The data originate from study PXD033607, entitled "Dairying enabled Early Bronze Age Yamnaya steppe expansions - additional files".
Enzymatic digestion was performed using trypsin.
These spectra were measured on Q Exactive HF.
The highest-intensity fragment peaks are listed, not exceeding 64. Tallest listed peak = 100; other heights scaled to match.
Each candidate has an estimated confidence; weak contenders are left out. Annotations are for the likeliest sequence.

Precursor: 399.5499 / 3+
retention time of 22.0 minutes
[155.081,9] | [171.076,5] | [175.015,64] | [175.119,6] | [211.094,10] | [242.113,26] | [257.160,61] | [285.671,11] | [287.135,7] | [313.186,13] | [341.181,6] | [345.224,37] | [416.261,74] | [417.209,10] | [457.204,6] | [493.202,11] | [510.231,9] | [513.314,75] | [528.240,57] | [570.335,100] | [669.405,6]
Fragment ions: 175.119 is y1 +R, 345.224 is y3 +GI, 416.261 is y4 +A, 513.314 is y5 +P, 257.160 is y5^2, 570.335 is y6 +G, 285.671 is y6^2, 669.405 is y7 +V, 287.135 is b3 +TGQ, 457.204 is b5 +P[+15.9949]G, 528.240 is b6 +A, 510.231 is b6-18, 155.081 is int(GP), 171.076 is int(P[+15.9949]G), 242.113 is int(QP[+15.9949]), 341.181 is int(P[+15.9949]GAV)
Best candidate: TGQP[+15.9949]GAVGPAGIR (0.70) or something else (0.30)
Neutral mass: 1195.628 Da